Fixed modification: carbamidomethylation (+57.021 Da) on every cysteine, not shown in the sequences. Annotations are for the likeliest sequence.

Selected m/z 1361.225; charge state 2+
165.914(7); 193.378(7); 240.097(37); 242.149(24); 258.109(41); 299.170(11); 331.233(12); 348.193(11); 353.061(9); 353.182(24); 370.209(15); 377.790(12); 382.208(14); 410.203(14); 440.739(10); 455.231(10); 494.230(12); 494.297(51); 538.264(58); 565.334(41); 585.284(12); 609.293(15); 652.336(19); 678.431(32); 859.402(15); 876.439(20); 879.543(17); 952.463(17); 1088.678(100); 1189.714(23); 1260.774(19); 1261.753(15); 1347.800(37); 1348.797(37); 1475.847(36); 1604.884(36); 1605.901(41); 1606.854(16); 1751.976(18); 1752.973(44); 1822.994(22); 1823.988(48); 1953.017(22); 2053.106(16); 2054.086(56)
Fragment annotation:
331.233	y3 +AIK
494.297	y4 +Y
565.334	y5 +A
678.431	y6 +L
1088.678	y10
1189.714	y11 +T
1260.774	y12 +A
1347.800	y13 +S
1475.847	y14 +Q
1604.884	y15 +E
1751.976	y16 +F
1822.994	y17 +A
2053.106	y19 +TE
258.109	b2 +EQ
240.097	b2-H2O
353.182	b3-H2O
538.264	b5-H2O
652.336	b6-NH3
952.463	b9-H2O
242.149	int. QL
299.170	int. LQG
348.193	int. LAY
370.209	int. QLQ
1348.797	y13 13C
1605.901	y15 13C
Proposed peptide: EQLQGLTEAFEQSATPLSLLAYAIK - 98%
Monoisotopic mass: 2720.4273 Da
Share of listed intensity explained: 67%
Cleavages seen: 14 of 24
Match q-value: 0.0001
Source protein: Uncharacterized protein (B9G79_09395, A0A1Z3N8G7)
Position in protein: 71-95
Neutral mass: 2720.435 Da
Residues whose order the peaks leave open: E1-Q2, L3-L6, T7-E8, P16-L19, A23-K25

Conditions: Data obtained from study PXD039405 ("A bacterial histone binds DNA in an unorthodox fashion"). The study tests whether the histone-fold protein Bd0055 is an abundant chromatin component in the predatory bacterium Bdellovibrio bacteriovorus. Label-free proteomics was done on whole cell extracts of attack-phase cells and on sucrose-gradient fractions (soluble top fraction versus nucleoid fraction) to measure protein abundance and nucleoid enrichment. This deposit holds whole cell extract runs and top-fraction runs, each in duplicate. The sample: organism: Bdellovibrio bacteriovorus; material: cells; extract: whole cell extract; method: Q Exactive, HCD, 120 min gradient. The protease used was trypsin. Fragmentation: HCD.